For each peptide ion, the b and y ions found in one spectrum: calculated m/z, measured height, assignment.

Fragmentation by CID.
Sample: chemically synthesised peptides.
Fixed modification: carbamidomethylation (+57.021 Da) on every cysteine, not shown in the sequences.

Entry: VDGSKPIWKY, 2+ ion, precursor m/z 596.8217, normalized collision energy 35
182.081=4 y1+; 215.103=10 b2+; 244.129=1 b5++; 272.124=2 b3+; 292.656=3 b6++
310.176=16 y2+; 359.156=7 b4+; 417.747=2 y6++; 442.237=2 b8++; 487.251=6 b5+
489.774=100 y8++; 496.255=15 y3+; 506.285=37 b9++; 547.287=35 y9++; 584.304=1 b6+
697.388=25 b7+; 706.392=36 y5+; 834.487=7 y6+; 883.467=71 b8+; 921.519=3 y7+
978.541=14 y8+; 1011.562=10 b9+; 1093.568=4 y9+

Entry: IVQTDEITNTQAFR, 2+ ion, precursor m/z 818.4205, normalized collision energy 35
322.187=22 y2+; 341.218=7 b3+; 393.224=26 y3+; 442.266=4 b4+; 521.283=22 y4+
540.278=2 y9++; 557.293=11 b5+; 622.331=35 y5+; 686.336=24 b6+; 712.344=49 y12++
736.374=48 y6+; 761.878=5 y13++; 799.420=49 b7+; 837.421=100 y7+; 900.467=14 b8+
950.505=31 y8+; 1014.510=17 b9+; 1079.548=26 y9+; 1115.558=19 b10+; 1194.575=16 y10+
1243.616=16 b11+; 1295.623=24 y11+; 1314.654=21 b12+; 1423.681=4 y12+; 1461.722=16 b13+

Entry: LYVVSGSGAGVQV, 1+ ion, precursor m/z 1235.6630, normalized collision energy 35
473.272=2 y5+; 530.293=9 y6+; 562.324=1 b5+; 617.325=4 y7+; 619.345=1 b6+
674.347=10 y8+; 706.377=2 b7+; 761.379=21 y9+; 763.398=2 b8+; 834.436=25 b9+
860.447=13 y10+; 891.457=25 b10+; 959.516=9 y11+; 990.525=100 b11+; 1118.584=56 b12+
1122.579=2 y12+

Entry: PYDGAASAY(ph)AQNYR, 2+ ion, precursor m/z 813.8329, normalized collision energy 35
261.123=4 b2+; 338.182=5 y2+; 376.150=33 b3+; 433.172=8 b4+; 452.225=10 y3+
483.197=2 y7++; 504.209=12 b5+; 562.232=2 y9++; 575.246=22 b6+; 580.284=11 y4+
626.261=2 y11++; 651.321=27 y5+; 662.278=13 b7+; 683.775=2 y12++; 733.315=9 b8+
765.306=18 y13++; 894.351=45 y6+; 965.388=41 y7+; 976.345=10 b9+; 1047.382=5 b10+
1052.420=100 y8+; 1123.457=62 y9+; 1175.441=4 b11+; 1194.494=9 y10+; 1251.515=23 y11+
1289.483=4 b12+; 1366.542=20 y12+; 1452.547=3 b13+

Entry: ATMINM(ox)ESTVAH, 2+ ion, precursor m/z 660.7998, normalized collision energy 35
227.114=6 y2+; 304.133=7 b3+; 326.182=7 y3+; 417.217=11 b4+; 427.230=10 y4+
452.695=7 y8++; 509.237=14 y9++; 514.262=19 y5+; 531.260=4 b5+; 574.757=67 y10++
625.281=11 y11++; 643.305=30 y6+; 678.295=3 b6+; 790.340=23 y7+; 807.338=5 b7+
894.370=4 b8+; 904.383=100 y8+; 995.417=3 b9+; 1017.467=28 y9+; 1094.486=3 b10+
1148.507=11 y10+; 1165.523=2 b11+

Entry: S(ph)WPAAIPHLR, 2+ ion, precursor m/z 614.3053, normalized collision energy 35
288.203=3 y2+; 354.085=8 b2+; 425.262=3 y3+; 437.767=83 y8++; 451.138=2 b3+
470.707=1 b8++; 522.175=100 b4+; 527.250=2 b9++; 530.806=23 y9++; 593.212=12 b5+
635.399=25 y5+; 706.296=21 b6+; 777.473=8 y7+; 874.526=32 y8+; 940.408=2 b8+
1053.492=2 b9+

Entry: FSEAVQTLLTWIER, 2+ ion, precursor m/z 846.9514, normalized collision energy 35
304.162=4 y2+; 364.150=1 b3+; 417.246=10 y3+; 435.187=5 b4+; 516.298=6 y8++
534.256=6 b5+; 580.327=2 y9++; 603.325=43 y4+; 629.861=4 y10++; 662.314=8 b6+
665.380=2 y11++; 704.373=100 y5+; 729.901=7 y12++; 763.362=6 b7+; 773.417=5 y13++
817.457=36 y6+; 876.446=10 b8+; 930.541=15 y7+; 989.530=37 b9+; 1031.588=24 y8+
1090.578=18 b10+; 1159.647=24 y9+; 1258.715=12 y10+; 1276.657=5 b11+; 1329.753=2 y11+
1389.741=5 b12+; 1518.784=4 b13+